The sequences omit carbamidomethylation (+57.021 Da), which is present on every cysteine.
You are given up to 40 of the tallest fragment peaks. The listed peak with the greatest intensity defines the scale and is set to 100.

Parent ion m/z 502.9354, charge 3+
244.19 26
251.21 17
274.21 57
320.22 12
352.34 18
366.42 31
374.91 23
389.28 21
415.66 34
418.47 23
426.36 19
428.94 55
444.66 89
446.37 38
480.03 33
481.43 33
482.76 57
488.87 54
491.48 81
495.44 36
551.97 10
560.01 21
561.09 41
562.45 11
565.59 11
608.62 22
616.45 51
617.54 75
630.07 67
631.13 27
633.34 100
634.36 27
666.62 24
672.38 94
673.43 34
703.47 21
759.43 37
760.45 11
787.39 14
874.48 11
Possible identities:
* KLFNLSK[Carbamyl]EDDVR 85%
Modified residues: carbamylation on K7
Precursor error: +0.4 ppm
Explained intensity: 32%
Bond coverage: 4 of 11
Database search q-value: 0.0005
Order not shown by the fragments: K1-L5, E8-D10, V11-R12
Ions assigned:
244.19 26 none
251.21 17 none
274.21 57 y2
320.22 12 none
352.34 18 b6(2+)
366.42 31 none
374.91 23 none
389.28 21 y3 or b3
415.66 34 none
418.47 23 none
426.36 19 none
428.94 55 none
444.66 89 none
446.37 38 y7(2+)
480.03 33 none
481.43 33 none
482.76 57 none
488.87 54 none
491.48 81 none
495.44 36 none
551.97 10 none
560.01 21 y9(2+) or b9(2+)
561.09 41 none
562.45 11 none
565.59 11 none
608.62 22 b10-H2O(2+)
616.45 51 b5
617.54 75 b10(2+)
630.07 67 none
631.13 27 none
633.34 100 y5
634.36 27 y5 13C
666.62 24 none
672.38 94 none
673.43 34 none
703.47 21 b6
759.43 37 none
760.45 11 none
787.39 14 y6-NH3
874.48 11 b7

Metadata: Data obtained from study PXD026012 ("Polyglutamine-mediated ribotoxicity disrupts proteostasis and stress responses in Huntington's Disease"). Organisms in this study: Homo sapiens and Mus musculus. Polysome or detergent-resistant aggregate proteins precipitated with methanol-chloroform, reduced, alkylated and trypsin digested in urea. Peptides were separated by nanoLC on a C18 EASY-Spray column and analysed by data-dependent MS/MS on a Q Exactive Plus or Orbitrap Elite. Conditions of this sample: method: CID, ion trap MS/MS peak list (MaxQuant). Digestion was done with trypsin. Low-resolution MS/MS; allow 0.5 m/z on fragment masses.